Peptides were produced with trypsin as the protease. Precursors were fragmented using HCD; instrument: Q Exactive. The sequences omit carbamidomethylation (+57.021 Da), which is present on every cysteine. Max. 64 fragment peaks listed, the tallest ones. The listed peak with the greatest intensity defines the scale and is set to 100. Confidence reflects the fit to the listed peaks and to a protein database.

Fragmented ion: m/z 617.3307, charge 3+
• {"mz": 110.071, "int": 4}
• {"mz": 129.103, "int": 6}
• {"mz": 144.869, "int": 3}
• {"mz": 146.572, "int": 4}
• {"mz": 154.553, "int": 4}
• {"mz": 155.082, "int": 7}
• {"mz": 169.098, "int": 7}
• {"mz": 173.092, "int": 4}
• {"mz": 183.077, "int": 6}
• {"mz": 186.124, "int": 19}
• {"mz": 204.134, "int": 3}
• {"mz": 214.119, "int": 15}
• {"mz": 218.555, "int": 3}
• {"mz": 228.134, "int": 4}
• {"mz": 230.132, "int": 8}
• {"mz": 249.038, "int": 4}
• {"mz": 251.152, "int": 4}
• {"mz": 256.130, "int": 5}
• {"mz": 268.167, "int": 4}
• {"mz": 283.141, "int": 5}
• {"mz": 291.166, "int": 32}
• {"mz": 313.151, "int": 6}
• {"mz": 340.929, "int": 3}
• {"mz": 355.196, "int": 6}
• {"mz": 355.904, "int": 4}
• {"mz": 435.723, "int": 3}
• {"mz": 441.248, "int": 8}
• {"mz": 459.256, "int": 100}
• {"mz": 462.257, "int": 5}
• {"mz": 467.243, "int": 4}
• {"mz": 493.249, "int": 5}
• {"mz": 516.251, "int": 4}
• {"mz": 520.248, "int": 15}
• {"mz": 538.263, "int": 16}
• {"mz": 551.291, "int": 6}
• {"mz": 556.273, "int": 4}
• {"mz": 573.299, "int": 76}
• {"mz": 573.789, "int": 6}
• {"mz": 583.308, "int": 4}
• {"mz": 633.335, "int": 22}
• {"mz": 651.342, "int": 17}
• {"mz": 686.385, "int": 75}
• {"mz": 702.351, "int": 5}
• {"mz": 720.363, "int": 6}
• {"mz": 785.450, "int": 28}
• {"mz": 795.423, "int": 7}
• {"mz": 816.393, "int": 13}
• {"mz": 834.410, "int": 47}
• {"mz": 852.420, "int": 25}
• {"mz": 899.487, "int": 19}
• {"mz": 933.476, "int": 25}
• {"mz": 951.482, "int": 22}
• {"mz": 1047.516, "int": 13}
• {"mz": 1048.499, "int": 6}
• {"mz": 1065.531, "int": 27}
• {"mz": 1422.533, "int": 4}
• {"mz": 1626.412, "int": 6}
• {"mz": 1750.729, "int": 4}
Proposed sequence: EASIHISNVNVLNPASGK (confident)
Modified residues: none | Calculated monoisotopic mass: 1848.9694 Da | Precursor error: +0.5 ppm
Identified fragments: 204.134 [y2], 291.166 [y3], 459.256 [y5], 230.132 [y5 2+], 573.299 [y6], 686.385 [y7], 785.450 [y8], 899.487 [y9], 538.263 [b5], 651.342 [b6], 852.420 [b8], 951.482 [b9], 1065.531 [b10], 129.103 [y1-H2O], 186.124 [y2-H2O], 441.248 [y5-H2O], 556.273 [y6-NH3], 183.077 [b2-H2O], 520.248 [b5-H2O], 633.335 [b6-H2O], 720.363 [b7-H2O], 834.410 [b8-H2O], 933.476 [b9-H2O], 467.243 [b9-H2O 2+], 1047.516 [b10-H2O], 1048.499 [b10-NH3], 173.092 [a2], 169.098 [internal PA], 214.119 [internal NV], 228.134 [internal LN], 251.152 [internal IH], 256.130 [internal PAS], 283.141 [internal NPA], 313.151 [internal PASG], 110.071 [immonium H]